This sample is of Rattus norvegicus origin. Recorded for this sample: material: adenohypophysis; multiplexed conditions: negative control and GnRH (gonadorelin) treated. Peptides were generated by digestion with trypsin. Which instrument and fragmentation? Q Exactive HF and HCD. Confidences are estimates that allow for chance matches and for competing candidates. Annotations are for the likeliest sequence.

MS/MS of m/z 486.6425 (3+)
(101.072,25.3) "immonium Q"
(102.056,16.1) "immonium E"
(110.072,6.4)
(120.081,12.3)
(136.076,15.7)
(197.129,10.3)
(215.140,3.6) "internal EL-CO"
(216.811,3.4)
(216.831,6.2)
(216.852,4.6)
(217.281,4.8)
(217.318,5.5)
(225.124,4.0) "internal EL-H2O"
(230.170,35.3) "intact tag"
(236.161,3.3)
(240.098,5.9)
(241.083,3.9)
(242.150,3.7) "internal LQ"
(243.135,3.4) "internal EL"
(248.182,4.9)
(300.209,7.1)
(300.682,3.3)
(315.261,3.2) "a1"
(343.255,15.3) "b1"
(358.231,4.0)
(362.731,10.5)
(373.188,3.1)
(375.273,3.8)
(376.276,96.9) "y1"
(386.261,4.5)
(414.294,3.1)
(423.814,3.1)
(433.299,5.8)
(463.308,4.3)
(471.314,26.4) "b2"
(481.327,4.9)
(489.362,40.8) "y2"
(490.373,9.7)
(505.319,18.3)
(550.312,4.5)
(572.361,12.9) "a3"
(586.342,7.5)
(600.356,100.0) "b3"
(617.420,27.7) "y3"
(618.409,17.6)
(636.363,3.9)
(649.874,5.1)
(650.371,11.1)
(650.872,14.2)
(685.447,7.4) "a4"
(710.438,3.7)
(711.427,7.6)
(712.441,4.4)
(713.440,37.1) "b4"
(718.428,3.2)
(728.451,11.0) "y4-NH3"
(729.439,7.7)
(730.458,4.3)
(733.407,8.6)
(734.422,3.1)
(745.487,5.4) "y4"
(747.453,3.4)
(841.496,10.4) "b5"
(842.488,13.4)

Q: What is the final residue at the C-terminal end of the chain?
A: K (lysine).

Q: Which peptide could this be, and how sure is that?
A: {"[TMT6plex]-LQELQQLK[TMT6plex]": "99%"}

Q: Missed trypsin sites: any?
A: No missed sites.

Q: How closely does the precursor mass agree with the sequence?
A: m/z calculated: 486.6412. Resulting error: +2.6 ppm.

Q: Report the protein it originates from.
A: Interferon-induced protein 35 (Ifi35, F7FJL7), residues 23 to 30.